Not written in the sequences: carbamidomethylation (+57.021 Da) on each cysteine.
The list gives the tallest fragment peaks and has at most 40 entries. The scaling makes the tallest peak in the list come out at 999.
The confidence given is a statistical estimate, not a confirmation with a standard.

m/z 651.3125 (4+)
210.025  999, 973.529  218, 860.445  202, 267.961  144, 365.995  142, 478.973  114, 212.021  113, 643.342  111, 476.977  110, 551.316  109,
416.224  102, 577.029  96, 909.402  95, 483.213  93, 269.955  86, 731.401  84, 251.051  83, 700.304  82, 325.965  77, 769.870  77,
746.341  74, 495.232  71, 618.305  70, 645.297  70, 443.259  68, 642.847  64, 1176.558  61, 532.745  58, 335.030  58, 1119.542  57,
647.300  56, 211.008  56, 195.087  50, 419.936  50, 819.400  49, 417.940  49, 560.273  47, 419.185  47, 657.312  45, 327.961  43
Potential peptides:
* HGYSSPAHQVPQHGPLYQSDSGPR, probability 90%
Elemental formula: C113H164N36O36
Calculated monoisotopic mass: 2601.2109 Da
Precursor error: +3.8 ppm
Cleavages seen: 11 of 23
Observed mass: 2601.221 Da
Residues whose order the peaks leave open: H1-G2, Y3-A7, P11-Q12, P15-L16, Q18-D20, S21-R24
Identified fragments:
m/z 195.087: b2
m/z 416.224: y4
m/z 419.185: b8 2+
m/z 483.213: b9 2+
m/z 495.232: b14 3+
m/z 532.745: b10 2+
m/z 560.273: y10 2+
m/z 645.297: b12 2+
m/z 657.312: y12 2+
m/z 700.304: b7
m/z 746.341: y7
m/z 769.870: y14 2+
m/z 819.400: y15 2+
m/z 909.402: y8
m/z 1119.542: y10
m/z 1176.558: y11
Probably mixed in: NSKIEISELNR (2+, m/z 651.85): b4 443.259, y6 731.401, y7 860.445, y8 973.529

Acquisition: Organisms in this study: Homo sapiens and Mus musculus. For digestion, trypsin was used. Run on Q Exactive.